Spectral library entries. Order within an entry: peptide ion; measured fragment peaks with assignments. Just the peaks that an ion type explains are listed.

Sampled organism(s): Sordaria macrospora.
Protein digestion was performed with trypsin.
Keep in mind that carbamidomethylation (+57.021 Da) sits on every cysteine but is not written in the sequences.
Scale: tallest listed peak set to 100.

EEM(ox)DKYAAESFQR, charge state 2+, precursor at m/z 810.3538
120.08	1	imm(F)
175.12	9	y1
231.10	3	a2
241.08	3	b2-H2O
244.13	4	int. DK
259.09	5	b2
263.07	5	int. M(ox)D
286.15	2	y2-NH3
303.18	2	y2
388.12	15	b3-H2O
391.16	3	int. M(ox)DK
406.13	3	b3
450.25	4	y3
503.14	8	b4-H2O
537.28	22	y4
550.28	9	y9++
554.23	1	int. M(ox)DKY
585.25	2	b5-CH4SO
649.32	8	y11-CH4SO++
666.32	16	y5
681.31	11	y11++
736.83	3	y12-H2O++
737.36	40	y6
745.83	4	y12++
748.31	7	b6-CH4SO
778.35	51	p-CH4SO++
794.30	7	b6-H2O
801.35	37	p-H2O++
801.84	4	p-NH3++
808.39	79	y7
812.31	5	b6
819.35	3	b7-CH4SO
865.34	3	b7-H2O
883.35	2	b7
953.44	2	y8-H2O
971.46	100	y8
1065.42	2	b9-H2O
1099.56	18	y9
1214.58	20	y10
ID confidence: 99%

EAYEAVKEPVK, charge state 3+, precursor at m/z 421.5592
129.10	45	y1-H2O
130.09	15	y1-NH3
136.08	100	imm(Y)
143.12	12	int. AV-CO
147.11	32	y1
171.11	3	int. AV
173.09	8	a2
183.08	17	b2-H2O
197.13	2	int. PV
201.09	3	b2
228.17	3	y2-H2O
265.12	17	int. YE-CO
293.11	23	int. YE
300.69	6	y5++
343.23	27	y3
346.14	5	b3-H2O
364.15	8	b3
385.74	18	y7++
441.26	22	y8-H2O++
450.26	6	y8++
454.27	15	y4-H2O
472.28	11	y4
475.18	5	b4-H2O
600.37	27	y5
699.43	5	y6
770.48	23	y7
1062.58	40	y9
ID confidence: 99%

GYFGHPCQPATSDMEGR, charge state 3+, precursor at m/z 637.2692
141.10	11	int. PA-CO
169.10	11	int. PA
175.12	7	y1
193.10	55	a2
195.09	2	int. GH
221.09	10	b2
230.10	2	int. PC-CO
232.14	18	y2
258.09	7	int. PC
270.15	2	int. PAT
342.16	13	int. FGH
361.18	6	y3
386.15	10	int. PCQ
492.22	34	y4
534.25	13	a5
562.24	16	b5
607.25	24	y5
666.27	2	y12-NH3++
694.28	48	y6
777.32	3	y7-H2O
791.33	2	a7
795.33	100	y7
819.32	5	b7
836.35	3	y15-H2O++
848.35	9	y8-H2O
866.36	19	y8
919.39	3	a8
945.41	23	y9-H2O
947.38	44	b8
963.42	48	y9
1074.45	4	y10-NH3
1115.47	6	b10
1331.54	3	y12-NH3
ID confidence: 99%

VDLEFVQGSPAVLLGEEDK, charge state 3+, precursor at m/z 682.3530
141.10	9	int. PA-CO
147.11	9	y1
169.10	21	int. PA
185.16	3	int. VL-CO
187.07	8	int. GE
187.11	4	a2
201.12	7	int. DL-CO
213.16	4	int. VL
215.10	12	b2
219.15	8	int. FV-CO
228.13	7	int. VQ
229.12	3	int. DL
243.13	10	int. LE
245.08	3	int. ED
247.14	4	int. FV
255.11	5	int. QGS-H2O
262.14	16	y2
268.17	11	int. PAV
273.12	3	int. QGS
277.12	3	int. EF
328.19	8	b3
358.16	14	int. DLE
373.17	12	y3-H2O
381.25	11	int. PAVL
390.20	5	int. LEF
391.18	9	y3
457.23	12	b4
505.23	17	int. DLEF
520.22	9	y4
535.79	19	y10++
576.30	4	a5
577.25	100	y5
604.30	33	b5
662.84	3	y13-H2O++
672.32	4	y6-H2O
690.33	75	y6
703.37	16	b6
803.42	69	y7
888.44	6	b8
902.48	37	y8
957.47	14	b9-H2O
973.53	24	y9
975.47	11	b9
1070.57	67	y10
1125.55	3	b11-H2O
1214.63	16	y12
ID confidence: 99%